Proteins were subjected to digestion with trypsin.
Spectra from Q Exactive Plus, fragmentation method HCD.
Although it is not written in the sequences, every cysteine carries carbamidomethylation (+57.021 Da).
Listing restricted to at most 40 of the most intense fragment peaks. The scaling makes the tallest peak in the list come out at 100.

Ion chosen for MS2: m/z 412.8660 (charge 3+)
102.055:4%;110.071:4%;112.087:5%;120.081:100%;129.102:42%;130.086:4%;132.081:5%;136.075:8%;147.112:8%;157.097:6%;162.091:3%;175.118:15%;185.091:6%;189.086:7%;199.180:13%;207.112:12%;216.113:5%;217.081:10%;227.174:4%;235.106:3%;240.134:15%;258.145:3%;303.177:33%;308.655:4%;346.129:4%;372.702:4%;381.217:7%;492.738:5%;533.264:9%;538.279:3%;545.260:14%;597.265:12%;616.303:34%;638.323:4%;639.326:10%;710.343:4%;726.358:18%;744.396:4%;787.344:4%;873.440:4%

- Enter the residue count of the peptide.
  A total of 10 residues.

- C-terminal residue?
  The residue is arginine (R).

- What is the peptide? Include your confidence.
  {"FSEEKPTDQR": "99%"}

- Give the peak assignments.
  Imm-E 102.06
Imm-R-NH3 112.09
Imm-F 120.08
y1 175.12
internal SE-CO 189.09
a2 207.11
internal SE 217.08
b2 235.11
internal EK-H2O 240.13
internal EK 258.15
y2 303.18
y5 2+ 308.66
y6 2+ 372.70
y8-H2O 2+ 492.74
y9 2+ 545.26
y5 616.30
y6 744.40
y7 873.44

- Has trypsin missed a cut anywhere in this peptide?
  The peptide contains none.

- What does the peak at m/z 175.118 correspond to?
  Identity of m/z 175.118: y1 - the last residue (R), charge 1+.

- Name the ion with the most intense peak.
  Assignment for m/z 120.081: Imm-F, i.e. the immonium ion of phenylalanine.